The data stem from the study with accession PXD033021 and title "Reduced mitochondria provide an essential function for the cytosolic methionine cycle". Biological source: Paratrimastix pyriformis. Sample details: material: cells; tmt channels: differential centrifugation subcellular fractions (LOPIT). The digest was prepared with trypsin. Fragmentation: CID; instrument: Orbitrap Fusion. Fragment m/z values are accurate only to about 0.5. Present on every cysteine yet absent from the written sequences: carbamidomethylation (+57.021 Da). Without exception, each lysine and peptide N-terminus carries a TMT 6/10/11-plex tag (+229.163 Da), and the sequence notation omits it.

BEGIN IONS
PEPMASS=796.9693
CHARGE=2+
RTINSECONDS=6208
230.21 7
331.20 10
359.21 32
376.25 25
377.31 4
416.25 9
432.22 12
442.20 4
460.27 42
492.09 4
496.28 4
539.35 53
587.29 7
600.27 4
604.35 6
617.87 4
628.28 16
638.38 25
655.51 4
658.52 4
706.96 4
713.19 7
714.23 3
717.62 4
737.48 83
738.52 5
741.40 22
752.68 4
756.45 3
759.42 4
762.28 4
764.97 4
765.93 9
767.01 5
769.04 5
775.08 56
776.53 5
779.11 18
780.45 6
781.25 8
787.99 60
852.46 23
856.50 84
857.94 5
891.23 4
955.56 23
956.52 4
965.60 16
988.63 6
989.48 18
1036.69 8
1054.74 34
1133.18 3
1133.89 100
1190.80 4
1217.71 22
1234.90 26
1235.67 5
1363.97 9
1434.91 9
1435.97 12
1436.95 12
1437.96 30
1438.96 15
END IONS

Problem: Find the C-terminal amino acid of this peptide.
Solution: Lysine [K].

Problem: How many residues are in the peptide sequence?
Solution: 10 residues long.

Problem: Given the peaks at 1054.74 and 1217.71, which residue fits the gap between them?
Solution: With a residue mass of 163.06, tyrosine (Y) matches the gap of 162.97.

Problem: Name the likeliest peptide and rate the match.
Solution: ETPALDVVYK
How sure: very strong

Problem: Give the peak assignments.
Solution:
- a1, 331.20
- b1, 359.21
- y1, 376.25
- y1 isotope, 377.31
- a2, 432.22
- b2-H2O, 442.20
- b2, 460.27
- y2, 539.35
- a4, 600.27
- y9²⁺, 617.87
- b4, 628.28
- y3, 638.38
- y4, 737.48
- y4 isotope, 738.52
- b5, 741.40
- prec-H2O²⁺, 787.99
- y5, 852.46
- b6, 856.50
- b7, 955.56
- b7 isotope, 956.52
- y6, 965.60
- y7, 1036.69
- b8, 1054.74
- y8, 1133.89
- b9, 1217.71
- y9, 1234.90

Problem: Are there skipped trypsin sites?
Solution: None.